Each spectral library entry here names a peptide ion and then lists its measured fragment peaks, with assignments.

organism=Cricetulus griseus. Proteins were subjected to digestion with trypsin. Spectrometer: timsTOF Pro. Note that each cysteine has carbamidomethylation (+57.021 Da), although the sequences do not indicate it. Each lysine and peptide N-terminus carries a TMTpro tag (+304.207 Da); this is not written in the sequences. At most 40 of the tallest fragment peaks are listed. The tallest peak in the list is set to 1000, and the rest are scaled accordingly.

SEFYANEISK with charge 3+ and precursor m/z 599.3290
136.077: 1000 = Imm-Y / 141.070: 103 / 153.074: 45 / 159.102: 23 / 166.085: 25 /
171.085: 29 / 181.061: 20 / 185.056: 63 / 203.098: 28 / 237.093: 172 /
239.152: 429 / 241.158: 48 / 253.244: 761 / 255.250: 943 / 259.264: 884 /
261.270: 854 / 265.284: 994 / 313.117: 32 / 315.135: 27 / 392.250: 40 = b1 /
451.321: 78 = y1 / 493.293: 26 = a2 / 504.300: 34 / 521.289: 278 = b2 / 538.351: 378 = y2 /
592.329: 22 / 639.356: 29 / 640.358: 188 = a3 / 651.426: 171 / 667.352: 48 /
668.357: 634 = b3 / 691.395: 25 / 762.464: 21 = y4-H2O / 780.477: 27 = y4 / 803.428: 134 = a4 /
831.420: 271 = b4 / 902.454: 133 = b5 / 987.549: 50 / 1016.499: 57 = b6 / 1146.550: 26
Chance of being right: 0.99

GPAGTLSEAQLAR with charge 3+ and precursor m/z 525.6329
110.070: 159 / 141.080: 124 / 154.051: 107 / 158.096: 301 / 171.079: 142 /
173.105: 128 / 175.123: 182 / 183.089: 171 / 189.088: 352 / 200.106: 93 /
201.132: 87 / 217.082: 74 / 225.139: 109 / 227.147: 144 / 231.138: 174 /
247.214: 117 / 251.240: 1000 / 255.249: 938 / 259.260: 983 / 263.276: 937 /
267.290: 929 / 287.129: 94 / 305.176: 261 / 309.156: 257 / 329.208: 115 /
362.237: 659 = b1 / 373.213: 101 / 459.287: 74 = b2 / 487.299: 114 = y4 / 502.330: 128 = a3 /
530.324: 318 = b3 / 558.335: 266 = y5 / 587.346: 409 = b4 / 644.369: 75 / 660.398: 125 = a5 /
670.382: 139 = b5-H2O / 687.381: 93 = y6 / 688.393: 271 = b5 / 774.409: 665 = y7 / 887.493: 102 = y8
Chance of being right: 0.99